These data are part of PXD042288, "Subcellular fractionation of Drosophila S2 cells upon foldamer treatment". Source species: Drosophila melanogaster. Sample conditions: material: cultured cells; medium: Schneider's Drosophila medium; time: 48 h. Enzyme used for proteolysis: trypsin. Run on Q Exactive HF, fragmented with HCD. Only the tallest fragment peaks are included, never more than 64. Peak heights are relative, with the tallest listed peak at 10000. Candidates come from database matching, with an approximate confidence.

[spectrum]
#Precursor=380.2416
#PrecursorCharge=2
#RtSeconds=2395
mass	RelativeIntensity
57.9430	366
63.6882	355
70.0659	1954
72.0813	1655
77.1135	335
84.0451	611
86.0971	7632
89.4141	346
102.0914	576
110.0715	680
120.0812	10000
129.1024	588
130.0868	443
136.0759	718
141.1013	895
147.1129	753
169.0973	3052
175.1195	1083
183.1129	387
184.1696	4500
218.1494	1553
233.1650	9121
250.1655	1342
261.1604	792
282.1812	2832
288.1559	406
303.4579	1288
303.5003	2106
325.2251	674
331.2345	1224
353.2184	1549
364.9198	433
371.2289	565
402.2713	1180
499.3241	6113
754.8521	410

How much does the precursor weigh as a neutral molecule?
758.469 Da; that is (m/z − 1.00728) times 2.

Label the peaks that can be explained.
147.1129: y1+
218.1494: y2+
331.2345: y3+
402.2713: y4+
499.3241: y5+
250.1655: y5++
261.1604: b2+
129.1024: y1-H2O+
130.0868: y1-NH3+
233.1650: a2+
141.1013: int(PA-CO)
169.0973: int(PA)
282.1812: int(LPA)
353.2184: int(PALA)
70.0659: Imm-P
86.0971: Imm-L/I
120.0812: Imm-F

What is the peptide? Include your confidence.
FLPALAK
Confidence: confident
Also possible: none

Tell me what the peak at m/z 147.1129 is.
m/z 147.1129, ion y1+, the last residue (K), charge 1+.